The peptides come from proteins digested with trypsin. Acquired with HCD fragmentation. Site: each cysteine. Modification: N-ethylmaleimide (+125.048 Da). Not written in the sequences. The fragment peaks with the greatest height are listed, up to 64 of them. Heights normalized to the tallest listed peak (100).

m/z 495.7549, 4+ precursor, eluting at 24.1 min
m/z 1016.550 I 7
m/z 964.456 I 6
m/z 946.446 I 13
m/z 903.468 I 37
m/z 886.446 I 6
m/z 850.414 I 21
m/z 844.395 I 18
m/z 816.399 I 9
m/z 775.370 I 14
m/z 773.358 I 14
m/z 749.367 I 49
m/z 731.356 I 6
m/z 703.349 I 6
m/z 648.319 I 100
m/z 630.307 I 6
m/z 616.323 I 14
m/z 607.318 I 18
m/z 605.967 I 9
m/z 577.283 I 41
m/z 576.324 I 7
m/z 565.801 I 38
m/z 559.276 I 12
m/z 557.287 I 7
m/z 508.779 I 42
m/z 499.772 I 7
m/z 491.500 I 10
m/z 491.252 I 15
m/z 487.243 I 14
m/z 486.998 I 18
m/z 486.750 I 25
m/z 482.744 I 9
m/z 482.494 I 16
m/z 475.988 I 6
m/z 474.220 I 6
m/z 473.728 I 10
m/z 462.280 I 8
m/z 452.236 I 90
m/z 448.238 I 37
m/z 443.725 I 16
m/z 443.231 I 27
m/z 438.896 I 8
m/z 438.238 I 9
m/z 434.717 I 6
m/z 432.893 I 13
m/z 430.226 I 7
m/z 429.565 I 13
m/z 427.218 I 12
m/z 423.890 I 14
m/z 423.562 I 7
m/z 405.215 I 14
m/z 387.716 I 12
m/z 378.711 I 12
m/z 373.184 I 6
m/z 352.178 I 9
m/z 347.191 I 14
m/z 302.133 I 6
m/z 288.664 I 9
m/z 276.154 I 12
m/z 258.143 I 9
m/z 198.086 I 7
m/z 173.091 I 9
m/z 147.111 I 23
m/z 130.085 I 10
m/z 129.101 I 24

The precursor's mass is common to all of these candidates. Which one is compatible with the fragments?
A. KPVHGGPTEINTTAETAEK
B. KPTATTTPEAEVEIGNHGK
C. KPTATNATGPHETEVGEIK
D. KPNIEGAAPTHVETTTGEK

(A)

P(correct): 99%
Ions assigned: y1-H2O = 129.10, y1-NH3 = 130.09, y1 = 147.11, internal TA = 173.09, y2-H2O = 258.14, y2 = 276.15, b6++ = 288.66, internal TAE = 302.13, y3 = 347.19, b8-H2O++ = 378.71, b8++ = 387.72, y4-H2O = 430.23, b9-H2O++ = 443.23, b9-NH3++ = 443.73, y4 = 448.24, b9++ = 452.24, b4 = 462.28, y9-H2O++ = 473.73, y9-NH3++ = 474.22, p-H2O++++ = 491.25, p-NH3++++ = 491.50, b10-H2O++ = 499.77, b10++ = 508.78, b11-NH3++ = 557.29, y5-H2O = 559.28, b11++ = 565.80, b6 = 576.32, y5 = 577.28, b12-H2O++ = 607.32, b12++ = 616.32, y6-H2O = 630.31, y6 = 648.32, y14++ = 731.36, y7 = 749.37, y8 = 850.41, b9-NH3 = 886.45, b9 = 903.47, y9-H2O = 946.45, y9 = 964.46, b10 = 1016.55